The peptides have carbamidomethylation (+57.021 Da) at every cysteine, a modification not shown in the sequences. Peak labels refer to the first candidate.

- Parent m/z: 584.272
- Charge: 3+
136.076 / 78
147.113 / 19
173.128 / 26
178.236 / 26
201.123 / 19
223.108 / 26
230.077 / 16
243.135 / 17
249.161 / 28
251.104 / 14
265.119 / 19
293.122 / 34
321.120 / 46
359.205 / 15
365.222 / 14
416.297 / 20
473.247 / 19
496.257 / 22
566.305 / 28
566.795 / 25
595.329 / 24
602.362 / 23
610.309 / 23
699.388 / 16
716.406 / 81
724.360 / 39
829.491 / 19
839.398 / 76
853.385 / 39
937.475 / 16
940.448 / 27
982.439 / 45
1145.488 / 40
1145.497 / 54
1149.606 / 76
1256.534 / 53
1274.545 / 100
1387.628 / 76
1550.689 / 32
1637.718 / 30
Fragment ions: 359.205 [y_3], 473.247 [y_4], 610.309 [y_5], 724.360 [y_6], 853.385 [y_7], 982.439 [y_8], 1145.497 [y_9], 1274.545 [y_10], 1387.628 [y_11], 1550.689 [y_12], 1637.718 [y_13], 201.123 [b_2], 1256.534 [y_10-H2O], 173.128 [a_2], 223.108 [int(SY-CO)], 243.135 [int(LE)], 251.104 [int(SY)], 136.076 [imm Y]
Candidate: LSYLEYEENHNSPR (prob. 0.99)
Modifications: none
Elemental formula: C76H111N21O27
Matched intensity: 50%
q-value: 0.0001
Source protein: Uncharacterized protein LOC113500038 isoform X1 (LOC113500038, A0A7E5W797)
Position in protein: 1267-1280
Observed mass: 1749.794 Da
Order not fixed by the main ion series: S12-R14

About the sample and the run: Species listed for the study: Spodoptera frugiperda and Trichoplusia ni. Recorded for this sample: strain: High Five; material: cells; extract: tryptic peptides, high pH reversed-phase prefractionated; method: MaxQuant Andromeda peak list, HCD FTMS. Proteolytic enzyme: trypsin. Processing: isotope clusters collapsed and converted to charge 1; other peaks left as measured.